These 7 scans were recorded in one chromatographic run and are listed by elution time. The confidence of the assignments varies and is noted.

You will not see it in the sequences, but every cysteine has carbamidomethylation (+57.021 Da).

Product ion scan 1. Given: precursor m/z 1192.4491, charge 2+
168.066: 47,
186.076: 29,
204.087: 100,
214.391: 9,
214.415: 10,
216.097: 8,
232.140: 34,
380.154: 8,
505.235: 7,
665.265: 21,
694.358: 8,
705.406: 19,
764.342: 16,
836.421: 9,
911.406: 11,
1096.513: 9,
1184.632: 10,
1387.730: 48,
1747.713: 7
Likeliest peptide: SQMECSCDCEGRFACTGDGR as its M+1 isotope
Match probability: 90%
Theoretical neutral mass: 2381.8552 Da | Stretches of unproven order: S1-Q2, M3-A14, T16-D18, G19-R20
Interpreted peaks: 216.097 = b2, 232.140 = y2, 505.235 = y5, 665.265 = y6

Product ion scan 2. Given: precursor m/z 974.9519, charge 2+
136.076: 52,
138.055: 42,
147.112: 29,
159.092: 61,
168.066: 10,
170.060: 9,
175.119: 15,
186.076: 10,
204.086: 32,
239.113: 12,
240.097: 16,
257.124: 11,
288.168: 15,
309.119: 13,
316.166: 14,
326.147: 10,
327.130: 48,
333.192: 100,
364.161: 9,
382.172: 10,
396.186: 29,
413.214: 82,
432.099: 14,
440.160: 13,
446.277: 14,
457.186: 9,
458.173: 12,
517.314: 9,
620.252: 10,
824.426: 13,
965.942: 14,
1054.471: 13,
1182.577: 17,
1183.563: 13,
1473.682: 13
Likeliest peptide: QQSMYQKDDGSYAIWK as its M+1 isotope
Match probability: 99%
Theoretical neutral mass: 1946.8833 Da | Stretches of unproven order: S3-M4, Y5-Q6, G10-Y12
Interpreted peaks: 136.076 = Y immonium, 147.112 = y1, 159.092 = W immonium, 239.113 = b2-H2O, 240.097 = b2-NH3, 257.124 = b2, 316.166 = a3, 326.147 = b3-H2O, 327.130 = b3-NH3, 333.192 = y2, 446.277 = y3, 457.186 = b4-H2O, 458.173 = b4-NH3, 517.314 = y4, 620.252 = b5-H2O, 824.426 = y7, 965.942 = precursor-NH3 2+, 1054.471 = y9, 1182.577 = y10, 1473.682 = y12

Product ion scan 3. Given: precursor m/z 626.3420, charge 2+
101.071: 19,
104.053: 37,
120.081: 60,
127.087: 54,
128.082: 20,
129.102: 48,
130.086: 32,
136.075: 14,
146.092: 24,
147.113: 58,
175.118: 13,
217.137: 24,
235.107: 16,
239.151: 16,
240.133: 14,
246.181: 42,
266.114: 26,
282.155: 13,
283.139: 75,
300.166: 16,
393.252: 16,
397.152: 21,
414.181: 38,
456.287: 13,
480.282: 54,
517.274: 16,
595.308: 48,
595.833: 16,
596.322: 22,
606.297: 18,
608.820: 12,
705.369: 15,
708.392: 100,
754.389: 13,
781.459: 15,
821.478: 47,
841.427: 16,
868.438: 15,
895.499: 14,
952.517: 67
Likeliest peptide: QK(carb)MILDSFVK
Match probability: 90%
Theoretical neutral mass: 1250.6693 Da | Stretches of unproven order: Q1-K2
Interpreted peaks: 101.071 = a1, 104.053 = M immonium, 120.081 = F immonium, 129.102 = y1-H2O, 130.086 = y1-NH3, 147.113 = y1, 235.107 = int SF, 246.181 = y2, 282.155 = b2-H2O, 283.139 = b2-NH3, 300.166 = b2, 393.252 = y3, 414.181 = b3-NH3, 480.282 = y4, 595.308 = y5, 708.392 = y6, 754.389 = b6-H2O, 821.478 = y7, 841.427 = b7-H2O, 952.517 = y8

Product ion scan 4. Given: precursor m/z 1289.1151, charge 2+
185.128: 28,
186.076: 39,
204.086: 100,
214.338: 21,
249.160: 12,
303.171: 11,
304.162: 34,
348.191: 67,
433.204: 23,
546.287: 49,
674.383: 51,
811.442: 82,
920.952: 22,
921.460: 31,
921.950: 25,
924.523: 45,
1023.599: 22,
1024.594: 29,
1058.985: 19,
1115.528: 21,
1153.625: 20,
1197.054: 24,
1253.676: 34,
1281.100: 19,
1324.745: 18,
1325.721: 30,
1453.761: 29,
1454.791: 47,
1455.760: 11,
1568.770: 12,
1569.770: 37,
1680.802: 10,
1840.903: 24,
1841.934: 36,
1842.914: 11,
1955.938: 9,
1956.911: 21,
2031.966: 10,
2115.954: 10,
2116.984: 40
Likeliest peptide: AIYICDGSQ(deam)DEATEVIHKLEER
Match probability: 30%
Other candidates: AIYICDGSQDEATEVIHKLEER as its M+1 isotope, probability 25%
A deamidated peptide is hard to tell from a heavier isotope of the unmodified one.
Interpreted peaks for the leading candidate: 185.128 = b2, 304.162 = y2, 348.191 = b3, 433.204 = y3, 546.287 = y4, 674.383 = y5, 811.442 = y6, 921.460 = y16 2+, 924.523 = y7, 1023.599 = y8, 1058.985 = y18 2+, 1115.528 = y19 2+, 1197.054 = y20 2+, 1253.676 = y10, 1324.745 = y11, 1453.761 = y12, 1568.770 = y13, 1680.802 = y14-NH3, 1956.911 = y17, 2031.966 = b18, 2116.984 = y18

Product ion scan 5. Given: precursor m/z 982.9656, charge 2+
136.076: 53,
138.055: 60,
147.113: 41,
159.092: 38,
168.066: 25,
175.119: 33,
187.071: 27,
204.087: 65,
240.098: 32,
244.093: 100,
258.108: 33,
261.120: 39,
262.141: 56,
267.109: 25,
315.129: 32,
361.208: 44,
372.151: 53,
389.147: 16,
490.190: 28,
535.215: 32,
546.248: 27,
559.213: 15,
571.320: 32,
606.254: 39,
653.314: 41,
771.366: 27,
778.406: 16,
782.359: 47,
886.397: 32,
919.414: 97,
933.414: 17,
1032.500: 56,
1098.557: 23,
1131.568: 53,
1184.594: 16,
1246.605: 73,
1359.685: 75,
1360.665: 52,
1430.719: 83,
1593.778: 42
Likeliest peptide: GGEQYALDVIHEYEVDK
Match probability: 75%
Interpreted peaks: 136.076 = Y immonium, 147.113 = y1, 187.071 = int GE, 240.098 = int EQ-H2O, 244.093 = b3, 258.108 = int EQ, 262.141 = y2, 267.109 = int HE, 315.129 = int GEQ, 361.208 = y3, 372.151 = b4, 535.215 = b5, 559.213 = int HEYE, 606.254 = b6, 653.314 = y5, 782.359 = y6, 919.414 = y7, 1032.500 = y8, 1131.568 = y9, 1246.605 = y10, 1359.685 = y11, 1430.719 = y12, 1593.778 = y13

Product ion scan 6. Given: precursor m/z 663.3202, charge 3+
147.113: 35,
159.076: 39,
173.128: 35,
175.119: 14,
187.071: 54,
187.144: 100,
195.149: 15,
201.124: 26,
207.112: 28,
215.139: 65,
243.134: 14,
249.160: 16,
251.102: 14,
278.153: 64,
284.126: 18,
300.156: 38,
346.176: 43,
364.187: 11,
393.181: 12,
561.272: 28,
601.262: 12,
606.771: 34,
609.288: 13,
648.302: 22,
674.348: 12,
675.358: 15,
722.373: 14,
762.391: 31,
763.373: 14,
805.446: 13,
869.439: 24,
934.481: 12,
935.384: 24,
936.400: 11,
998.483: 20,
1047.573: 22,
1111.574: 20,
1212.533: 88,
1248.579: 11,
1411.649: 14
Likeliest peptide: no reliable match

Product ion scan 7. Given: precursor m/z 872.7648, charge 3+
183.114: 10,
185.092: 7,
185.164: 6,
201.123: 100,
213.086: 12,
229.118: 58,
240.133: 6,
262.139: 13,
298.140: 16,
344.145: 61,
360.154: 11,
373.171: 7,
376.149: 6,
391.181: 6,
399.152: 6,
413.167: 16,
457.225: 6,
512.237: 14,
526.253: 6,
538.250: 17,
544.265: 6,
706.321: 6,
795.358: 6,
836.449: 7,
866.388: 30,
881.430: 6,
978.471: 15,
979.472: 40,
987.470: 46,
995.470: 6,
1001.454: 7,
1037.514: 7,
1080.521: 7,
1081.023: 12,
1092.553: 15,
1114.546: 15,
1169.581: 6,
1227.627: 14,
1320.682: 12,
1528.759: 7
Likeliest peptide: DLDLSVPDYQKDIILAEQFEDK and a sodium ion in place of a proton (+21.982 Da), position not fixed by the fragments
Match probability: 90%
Interpreted peaks: 201.123 = a2, 229.118 = b2, 262.139 = y2, 344.145 = b3, 373.171 = y3-H2O, 391.181 = y3, 457.225 = b4, 526.253 = b5-H2O, 538.250 = y4, 544.265 = b5, 706.321 = b12 2+, 795.358 = y6, 866.388 = y7, 978.471 = y16-H2O 2+, 979.472 = y8, 987.470 = y16 2+, 1080.521 = y18 2+, 1081.023 = y18 2+ M+1, 1092.553 = y9, 1320.682 = y11

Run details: The sample derives from Dreissena polymorpha. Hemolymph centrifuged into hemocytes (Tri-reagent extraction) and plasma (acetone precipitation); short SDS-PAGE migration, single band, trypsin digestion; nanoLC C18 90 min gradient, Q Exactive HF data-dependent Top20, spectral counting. The protease here was trypsin. The measurements were made on Q Exactive HF.